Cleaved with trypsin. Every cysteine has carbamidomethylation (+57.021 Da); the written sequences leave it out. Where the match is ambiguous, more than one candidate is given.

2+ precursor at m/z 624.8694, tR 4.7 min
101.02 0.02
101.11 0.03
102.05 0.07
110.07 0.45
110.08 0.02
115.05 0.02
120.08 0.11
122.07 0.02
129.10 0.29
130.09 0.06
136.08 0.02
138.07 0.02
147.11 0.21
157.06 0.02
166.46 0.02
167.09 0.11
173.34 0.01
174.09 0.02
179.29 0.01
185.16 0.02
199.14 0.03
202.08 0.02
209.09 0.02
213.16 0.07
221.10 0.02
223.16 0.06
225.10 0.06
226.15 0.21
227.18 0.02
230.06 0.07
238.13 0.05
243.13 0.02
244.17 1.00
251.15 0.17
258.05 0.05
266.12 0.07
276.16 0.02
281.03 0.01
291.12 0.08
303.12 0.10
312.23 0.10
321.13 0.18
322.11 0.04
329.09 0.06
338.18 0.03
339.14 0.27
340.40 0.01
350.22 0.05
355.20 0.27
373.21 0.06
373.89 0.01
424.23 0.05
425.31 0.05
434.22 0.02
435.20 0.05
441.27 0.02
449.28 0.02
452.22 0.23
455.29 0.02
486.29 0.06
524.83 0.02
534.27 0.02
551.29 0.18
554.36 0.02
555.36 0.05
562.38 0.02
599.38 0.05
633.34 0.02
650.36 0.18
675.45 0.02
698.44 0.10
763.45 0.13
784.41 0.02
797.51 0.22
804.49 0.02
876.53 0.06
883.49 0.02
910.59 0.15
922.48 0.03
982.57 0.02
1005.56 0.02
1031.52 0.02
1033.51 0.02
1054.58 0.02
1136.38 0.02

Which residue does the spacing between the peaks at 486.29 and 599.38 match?
The gap comes to 113.09. The residue that fits is leucine or isoleucine (L/I), residue mass 113.08.

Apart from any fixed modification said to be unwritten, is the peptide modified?
Modifications to report: none.

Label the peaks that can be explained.
y1 147.11; y2 244.17; y3 373.21; y4 486.29; y5 599.38; y6 698.44; y7 797.51; y8 910.59; b2 202.08; b3 339.14; b4 452.22; b5 551.29; b6 650.36; b7 763.45; b8 876.53; y1-H2O 129.10; y1-NH3 130.09; y2-H2O 226.15; y3-H2O 355.20; b3-H2O 321.13; b3-NH3 322.11; b4-NH3 435.20; b5-NH3 534.27; b6-NH3 633.34; a2 174.09; a4 424.23; int LV-CO 185.16; int VV 199.14; int LV 213.16; int HL-CO 223.16; int SH 225.10; int LI 227.18; int IE 243.13; int HL 251.15; int LVV 312.23; int SHL 338.18; int HLV 350.22; int LVVL 425.31; int HLVV 449.28; int VLIE 455.29; K immonium 101.11; E immonium 102.05; H immonium 110.07

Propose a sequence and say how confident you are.
NSHLVVLIEPK
How sure: confident

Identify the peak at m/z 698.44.
Peak at m/z 698.44, assigned y6: the last 6 residues (VLIEPK), charge 1+.